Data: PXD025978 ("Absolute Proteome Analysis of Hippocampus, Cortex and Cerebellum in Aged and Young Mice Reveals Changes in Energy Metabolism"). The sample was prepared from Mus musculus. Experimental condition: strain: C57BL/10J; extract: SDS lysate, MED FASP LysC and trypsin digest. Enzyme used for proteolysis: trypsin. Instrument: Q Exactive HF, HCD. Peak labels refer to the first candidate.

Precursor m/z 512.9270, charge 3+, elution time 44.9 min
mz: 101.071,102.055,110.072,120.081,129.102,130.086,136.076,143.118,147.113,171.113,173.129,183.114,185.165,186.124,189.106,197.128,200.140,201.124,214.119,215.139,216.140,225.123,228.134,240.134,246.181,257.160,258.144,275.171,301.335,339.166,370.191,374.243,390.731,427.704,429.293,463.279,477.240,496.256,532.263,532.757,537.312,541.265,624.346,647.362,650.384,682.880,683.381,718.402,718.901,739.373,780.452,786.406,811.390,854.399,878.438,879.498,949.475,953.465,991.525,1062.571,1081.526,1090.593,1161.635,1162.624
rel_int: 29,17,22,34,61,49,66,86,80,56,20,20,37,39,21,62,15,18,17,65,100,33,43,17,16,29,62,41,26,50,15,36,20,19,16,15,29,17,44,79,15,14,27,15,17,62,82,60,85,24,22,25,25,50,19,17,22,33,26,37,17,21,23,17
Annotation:
- Imm-Q, 101.071
- a1, 102.055
- y1-H2O, 129.102
- y1-NH3, 130.086
- Imm-Y, 136.076
- y1, 147.113
- a2, 215.139
- b2-H2O, 225.123
- b3-H2O, 339.166
- y6++, 370.191
- y7++, 427.704
- y8++, 477.240
- y9-H2O++, 532.263
- y9-NH3++, 532.757
- y4, 537.312
- y9++, 541.265
- y5, 624.346
- y6, 739.373
- y7, 854.399
- y8, 953.465
- y9, 1081.526
Match: ELNVQVDDSYARK
Chance of being right: 0.99
Modified residues: none
Elemental formula: C65H105N19O24
Calculated monoisotopic mass: 1535.7580 Da
Error: +0.8 ppm
Intensity explained: 36%
Backbone bonds with an ion: 7 of 12
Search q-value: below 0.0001
Protein: 1-phosphatidylinositol 4,5-bisphosphate phosphodiesterase delta-1 (Plcd1, Q8R3B1)
Location: 171-183
Organism: Mus musculus
Neutral mass: 1535.759 Da